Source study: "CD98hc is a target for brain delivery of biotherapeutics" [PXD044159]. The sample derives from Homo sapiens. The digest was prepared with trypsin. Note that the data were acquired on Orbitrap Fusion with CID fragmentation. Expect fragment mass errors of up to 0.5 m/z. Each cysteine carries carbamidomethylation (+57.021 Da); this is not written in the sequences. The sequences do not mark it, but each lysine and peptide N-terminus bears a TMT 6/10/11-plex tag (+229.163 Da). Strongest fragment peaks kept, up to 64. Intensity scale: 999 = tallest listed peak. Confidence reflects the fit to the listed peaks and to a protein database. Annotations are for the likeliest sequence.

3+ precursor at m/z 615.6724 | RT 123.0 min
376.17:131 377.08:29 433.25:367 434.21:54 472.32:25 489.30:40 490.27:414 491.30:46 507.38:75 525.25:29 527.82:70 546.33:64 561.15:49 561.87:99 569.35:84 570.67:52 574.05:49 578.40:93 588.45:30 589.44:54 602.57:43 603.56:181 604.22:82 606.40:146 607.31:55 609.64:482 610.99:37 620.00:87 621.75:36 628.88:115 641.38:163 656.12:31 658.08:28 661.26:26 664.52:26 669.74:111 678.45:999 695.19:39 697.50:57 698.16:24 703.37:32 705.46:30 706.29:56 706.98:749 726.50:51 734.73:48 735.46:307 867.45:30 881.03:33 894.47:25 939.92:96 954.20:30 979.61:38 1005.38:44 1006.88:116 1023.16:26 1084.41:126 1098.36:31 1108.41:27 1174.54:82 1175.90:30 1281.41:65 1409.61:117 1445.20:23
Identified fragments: 376.17 (y1) | 433.25 (y2) | 490.27 (y3) | 589.44 (y4) | 703.37 (y5) | 507.38 (b2) | 606.40 (b3) | 867.45 (b5) | 628.88 (b8++) | 678.45 (b9++) | 706.98 (b10++) | 735.46 (b11++) | 472.32 (y3-H2O) | 489.30 (b2-H2O) | 578.40 (a3) | 620.00 (b8-H2O++ or y9++) | 669.74 (y10++ or b9-H2O++) | 609.64 (p-H2O+++) | 377.08 (y1 13C) | 434.21 (y2 13C) | 491.30 (y3 13C) | 607.31 (b3 13C)
Proposed sequence: YNVFNFQNVGGK 0.99
Modifications: only the fixed ones
Chemical formula: C80[13C]8H131N19[15N]2O22
Monoisotopic mass: 1843.9987 Da
Precursor error: -1.8 ppm
Explained intensity: 65%
From protein: Metabotropic glutamate receptor 3 (GRM3, Q14832)
Protein positions: 466-477
Organism: Homo sapiens
Order not fixed by the main ion series: Y1-N2, F4-N5, F6-Q7